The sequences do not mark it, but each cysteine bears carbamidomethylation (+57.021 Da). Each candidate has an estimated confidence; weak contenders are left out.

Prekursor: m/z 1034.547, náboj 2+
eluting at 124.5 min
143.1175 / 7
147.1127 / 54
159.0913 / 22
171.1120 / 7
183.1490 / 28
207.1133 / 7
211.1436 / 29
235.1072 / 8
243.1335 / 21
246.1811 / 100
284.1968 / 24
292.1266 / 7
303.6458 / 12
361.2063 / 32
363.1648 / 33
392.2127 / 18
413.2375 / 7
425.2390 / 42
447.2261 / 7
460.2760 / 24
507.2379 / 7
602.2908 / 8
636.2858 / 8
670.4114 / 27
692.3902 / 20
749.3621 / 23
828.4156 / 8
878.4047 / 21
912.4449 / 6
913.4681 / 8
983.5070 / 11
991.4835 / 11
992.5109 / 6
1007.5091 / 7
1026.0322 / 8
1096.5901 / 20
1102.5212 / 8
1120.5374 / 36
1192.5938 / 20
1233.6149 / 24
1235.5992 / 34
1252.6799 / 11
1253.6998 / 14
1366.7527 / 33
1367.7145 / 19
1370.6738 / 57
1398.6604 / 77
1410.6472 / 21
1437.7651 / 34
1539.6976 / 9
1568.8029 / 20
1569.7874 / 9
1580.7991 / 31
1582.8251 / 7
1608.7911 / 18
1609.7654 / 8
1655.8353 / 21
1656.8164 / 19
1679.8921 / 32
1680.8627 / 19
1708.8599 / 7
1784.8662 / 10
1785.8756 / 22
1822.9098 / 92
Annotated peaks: none made
Peptide: no confident match
Precursor neutral mass: 2067.079 Da

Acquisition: Organism: Streptococcus mutans serotype C. Conditions of this sample: material: cytoplasmic membrane; medium: Terleckyj defined medium; genotype: srtA deletion. Protein digestion was performed with trypsin. MS instrument: Q Exactive HF.